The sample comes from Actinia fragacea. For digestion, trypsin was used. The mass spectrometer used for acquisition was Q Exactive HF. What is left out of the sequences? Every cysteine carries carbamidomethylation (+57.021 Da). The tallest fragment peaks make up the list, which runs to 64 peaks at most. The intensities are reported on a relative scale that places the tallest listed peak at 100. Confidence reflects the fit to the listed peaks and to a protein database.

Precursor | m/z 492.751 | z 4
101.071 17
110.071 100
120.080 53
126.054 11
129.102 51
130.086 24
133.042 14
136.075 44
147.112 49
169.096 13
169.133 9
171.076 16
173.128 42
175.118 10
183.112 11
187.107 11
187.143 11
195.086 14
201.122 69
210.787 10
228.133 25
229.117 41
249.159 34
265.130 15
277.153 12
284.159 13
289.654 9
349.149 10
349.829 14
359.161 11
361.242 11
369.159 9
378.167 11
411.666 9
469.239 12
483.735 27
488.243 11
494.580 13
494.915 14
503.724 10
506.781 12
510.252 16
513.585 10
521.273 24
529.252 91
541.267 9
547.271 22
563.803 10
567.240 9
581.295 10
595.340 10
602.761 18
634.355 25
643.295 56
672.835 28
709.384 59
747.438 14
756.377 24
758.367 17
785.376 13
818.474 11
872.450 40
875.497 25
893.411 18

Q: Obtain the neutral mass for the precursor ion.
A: 1966.975 Da, obtained as 4 × (m/z − 1.00728).

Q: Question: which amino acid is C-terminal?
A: K, that is, lysine.

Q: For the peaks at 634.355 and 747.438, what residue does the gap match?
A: The gap equals 113.083 and corresponds to leucine or isoleucine (L/I), which has a residue mass of 113.084.

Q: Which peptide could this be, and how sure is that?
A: QSITGHSMGGHGALICTLK (99%)

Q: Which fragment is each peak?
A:
147.11 y1 +K
361.24 y3 +TL
521.27 y4 +C
634.36 y5 +I
747.44 y6 +L
818.47 y7 +A
875.50 y8 +G
506.78 y9^2+ +H
563.80 y11^2+ +GG
672.84 y13^2+ +SM
494.58 y14^3+ +H
513.59 y15^3+ +G
547.27 y16^3+ +T
129.10 y1-18
130.09 y1-17
469.24 b5-18
567.24 b12-17^2+
602.76 b13-17^2+
101.07 a1
488.24 precursor-18^4+
110.07 imm(H)
133.04 imm(C(cam))
494.92 y14^3+ iso1

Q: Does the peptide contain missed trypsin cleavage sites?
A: Missed cleavages: none.

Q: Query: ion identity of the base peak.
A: At m/z 110.071: imm(H), corresponding to the immonium ion of histidine.